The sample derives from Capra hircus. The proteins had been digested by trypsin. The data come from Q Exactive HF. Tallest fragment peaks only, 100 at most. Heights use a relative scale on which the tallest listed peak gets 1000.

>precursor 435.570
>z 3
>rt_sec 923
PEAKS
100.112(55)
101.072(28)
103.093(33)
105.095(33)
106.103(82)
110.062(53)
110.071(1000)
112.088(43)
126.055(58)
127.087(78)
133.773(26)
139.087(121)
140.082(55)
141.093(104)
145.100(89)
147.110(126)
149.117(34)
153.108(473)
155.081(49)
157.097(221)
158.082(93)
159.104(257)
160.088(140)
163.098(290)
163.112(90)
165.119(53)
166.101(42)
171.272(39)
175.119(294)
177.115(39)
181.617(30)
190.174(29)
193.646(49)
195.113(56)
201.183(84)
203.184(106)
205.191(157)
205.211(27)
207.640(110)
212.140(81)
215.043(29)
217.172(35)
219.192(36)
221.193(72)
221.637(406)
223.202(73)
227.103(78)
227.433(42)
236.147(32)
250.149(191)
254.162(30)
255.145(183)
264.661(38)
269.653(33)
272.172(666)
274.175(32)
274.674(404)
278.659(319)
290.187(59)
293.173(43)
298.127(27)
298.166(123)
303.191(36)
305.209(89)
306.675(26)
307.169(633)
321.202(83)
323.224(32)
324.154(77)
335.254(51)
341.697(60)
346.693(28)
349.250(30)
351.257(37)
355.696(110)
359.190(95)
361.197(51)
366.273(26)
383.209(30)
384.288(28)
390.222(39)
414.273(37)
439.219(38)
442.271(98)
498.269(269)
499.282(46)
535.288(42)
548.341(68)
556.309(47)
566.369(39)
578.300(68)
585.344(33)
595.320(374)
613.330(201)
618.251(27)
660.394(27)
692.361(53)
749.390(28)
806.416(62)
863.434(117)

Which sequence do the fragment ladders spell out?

The precursor, m/z 435.570 with charge state 3+, has neutral mass 1303.688 Da.

y series read C-terminus first; origin at water plus a proton (19.018):
y1 175.119: +156.101 = R
y2 272.172: +97.053 = P
y4 498.269: +226.097 = a gap consistent with E + P
y5 595.320: +97.051 = P
y6 692.361: +97.041 = P
y7 749.390: +57.029 = G
y8 806.416: +57.026 = G
y9 863.434: +57.018 = G
MH+ minus the last y ion: 441.26 = H with the terminal +304.21

b ions in order from the N-terminus, measured from a proton (1.007):
b1 442.271: +441.264 = H with the terminal +304.21
b 556.309: +114.038 = maybe N, or G + G
b 613.330: +57.021 = G

Putting the steps together: [+304.2054]-HGGGPP<gap 226.097>PR. This is not a full sequence.

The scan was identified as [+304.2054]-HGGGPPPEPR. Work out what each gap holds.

226.097: PE, 226.095 by calculation
Whole peptide: calculated 1303.694 Da, measured 1303.688.

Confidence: 99%
Fragment matches:
* 110.07 = immonium H
* 112.09 = immonium R-NH3
* 127.09 = int. GP-CO
* 155.08 = int. GP
* 175.12 = y1
* 195.11 = int. PP
* 221.64 = b1^2
* 227.10 = int. PE
* 250.15 = b2^2
* 254.16 = y2-H2O
* 255.15 = y2-NH3
* 269.65 = b3-H2O^2
* 272.17 = y2
* 278.66 = b3^2
* 298.17 = y5^2
* 305.21 = cleaved tag
* 307.17 = b4^2
* 324.15 = int. PPE
* 346.69 = y6^2
* 355.70 = b5^2
* 383.21 = y3-H2O
* 414.27 = a1
* 442.27 = b1
* 498.27 = y4
* 556.31 = b3
* 578.30 = y5-NH3
* 595.32 = y5
* 613.33 = b4
* 692.36 = y6
* 749.39 = y7
* 806.42 = y8
* 863.43 = y9